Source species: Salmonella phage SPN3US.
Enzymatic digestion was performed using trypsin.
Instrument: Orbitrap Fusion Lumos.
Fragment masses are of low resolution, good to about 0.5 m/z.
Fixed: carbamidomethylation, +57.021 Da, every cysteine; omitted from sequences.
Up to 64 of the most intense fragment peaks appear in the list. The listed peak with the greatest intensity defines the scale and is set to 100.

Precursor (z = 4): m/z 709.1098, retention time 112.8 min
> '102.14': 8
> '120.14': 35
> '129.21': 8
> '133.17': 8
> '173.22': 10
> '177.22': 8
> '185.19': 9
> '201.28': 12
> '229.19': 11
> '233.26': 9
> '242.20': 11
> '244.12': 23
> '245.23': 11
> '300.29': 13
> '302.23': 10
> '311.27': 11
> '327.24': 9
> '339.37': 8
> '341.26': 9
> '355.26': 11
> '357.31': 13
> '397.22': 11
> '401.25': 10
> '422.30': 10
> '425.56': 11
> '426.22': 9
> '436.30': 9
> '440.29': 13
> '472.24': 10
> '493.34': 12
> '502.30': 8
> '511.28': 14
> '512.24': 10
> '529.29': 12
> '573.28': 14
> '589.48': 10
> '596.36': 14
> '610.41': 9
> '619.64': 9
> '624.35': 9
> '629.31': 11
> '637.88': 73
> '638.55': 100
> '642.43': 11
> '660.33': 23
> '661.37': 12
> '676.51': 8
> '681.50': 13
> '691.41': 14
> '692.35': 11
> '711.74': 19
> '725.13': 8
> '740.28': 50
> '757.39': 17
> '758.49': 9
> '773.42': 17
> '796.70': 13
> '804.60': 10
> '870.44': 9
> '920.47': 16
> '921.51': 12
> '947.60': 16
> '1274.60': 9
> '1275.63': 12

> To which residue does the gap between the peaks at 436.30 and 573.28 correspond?
Peak-to-peak difference 136.98; matches histidine (H), residue mass 137.06.

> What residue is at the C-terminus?
Arginine (R)

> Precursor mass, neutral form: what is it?
2832.410 Da, from (m/z − 1.00728) × 4.

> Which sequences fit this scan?
ENITALDLAGDELGFPGSLFLSHFNR (99%)

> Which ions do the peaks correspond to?
m/z 102.14: a1
m/z 120.14: immonium F
m/z 244.12: b2
m/z 357.31: b3
m/z 436.30: y3
m/z 440.29: b4-H2O
m/z 511.28: b5-H2O
m/z 529.29: b5
m/z 573.28: y4
m/z 589.48: y10^2
m/z 624.35: b6-H2O
m/z 637.88: y11^2
m/z 642.43: b6
m/z 660.33: y5
m/z 661.37: y5 isotope
m/z 740.28: y13^2
m/z 757.39: b7
m/z 758.49: b7 isotope
m/z 773.42: y6
m/z 796.70: y14^2
m/z 870.44: b8
m/z 920.47: y7
m/z 921.51: y7 isotope
m/z 1274.60: y11

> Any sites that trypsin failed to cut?
No.

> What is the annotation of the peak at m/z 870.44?
That's b8 at m/z 870.44, in other words the first 8 residues (ENITALDL), charge 1+.